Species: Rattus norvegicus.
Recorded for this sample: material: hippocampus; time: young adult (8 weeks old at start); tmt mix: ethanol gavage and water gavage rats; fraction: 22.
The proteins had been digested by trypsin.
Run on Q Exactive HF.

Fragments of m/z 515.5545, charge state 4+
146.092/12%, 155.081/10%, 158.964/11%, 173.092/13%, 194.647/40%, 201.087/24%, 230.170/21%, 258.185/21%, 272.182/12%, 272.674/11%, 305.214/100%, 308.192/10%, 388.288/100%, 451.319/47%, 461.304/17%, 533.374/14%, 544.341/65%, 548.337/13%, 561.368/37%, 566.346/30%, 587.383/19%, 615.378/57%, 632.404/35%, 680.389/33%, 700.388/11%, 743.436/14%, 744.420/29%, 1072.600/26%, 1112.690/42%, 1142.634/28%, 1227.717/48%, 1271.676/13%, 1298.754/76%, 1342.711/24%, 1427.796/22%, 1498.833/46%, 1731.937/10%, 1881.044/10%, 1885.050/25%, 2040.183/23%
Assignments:
  451.319 y1
  566.346 y2
  680.389 y3
  1112.690 y4
  1227.717 y5
  1298.754 y6
  1427.796 y7
  1498.833 y8
  561.368 b2
  632.404 b3
  548.337 y2-H2O
  544.341 b2-NH3
  272.182 b2-H2O(2+)
  272.674 b2-NH3(2+)
  615.378 b3-NH3
  308.192 b3-NH3(2+)
  743.436 b4-H2O
  744.420 b4-NH3
  533.374 a2
  173.092 internal AE-CO
  201.087 internal AE
  305.214 tag ion
Leading candidate: QK[TMTpro]AEADK[TMTpro]NDK[TMTpro] (99%)
Monoisotopic mass: 2058.1891 Da
Precursor error: -0.1 ppm
Bond coverage: 8 of 9
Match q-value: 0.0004
Observed mass: 2058.189 Da
Order taken from the database: Q1-K2